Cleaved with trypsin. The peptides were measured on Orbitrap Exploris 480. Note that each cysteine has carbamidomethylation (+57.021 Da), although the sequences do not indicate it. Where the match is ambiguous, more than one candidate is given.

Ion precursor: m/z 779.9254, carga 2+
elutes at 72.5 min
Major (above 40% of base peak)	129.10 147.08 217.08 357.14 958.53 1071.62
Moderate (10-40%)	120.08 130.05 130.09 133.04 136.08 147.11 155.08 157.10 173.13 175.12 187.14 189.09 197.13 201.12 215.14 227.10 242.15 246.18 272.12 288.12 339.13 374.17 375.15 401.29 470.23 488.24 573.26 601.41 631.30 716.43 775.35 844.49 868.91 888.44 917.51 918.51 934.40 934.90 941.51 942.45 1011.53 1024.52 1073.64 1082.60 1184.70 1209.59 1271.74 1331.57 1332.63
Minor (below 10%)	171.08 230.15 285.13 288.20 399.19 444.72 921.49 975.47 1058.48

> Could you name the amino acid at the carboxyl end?
Residue: arginine (R).

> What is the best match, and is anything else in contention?
TDASILNQDSIIIR
Est. probability: 99%
Could also be: none close

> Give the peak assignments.
175.12: y1
189.09: a2
217.08: b2
288.12: b3
288.20: y2
357.14: b4-H2O
375.15: b4
401.29: y3
470.23: b5-H2O
488.24: b5
601.41: y5
716.43: y6
844.49: y7
941.51: y8-NH3
958.53: y8
1071.62: y9
1184.70: y10
1271.74: y11

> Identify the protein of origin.
Vitellogenin domain-containing protein (pum2, A0A8C4GTF6), residues 2763 to 2776.

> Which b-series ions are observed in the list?
b2, b3, b4 and b5.

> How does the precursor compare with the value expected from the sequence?
Taking 779.9254 as the calculated m/z, the error equals 0.0 ppm.

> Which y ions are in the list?
y1, y2, y3, y5, y6, y7, y8, y9, y10 and y11.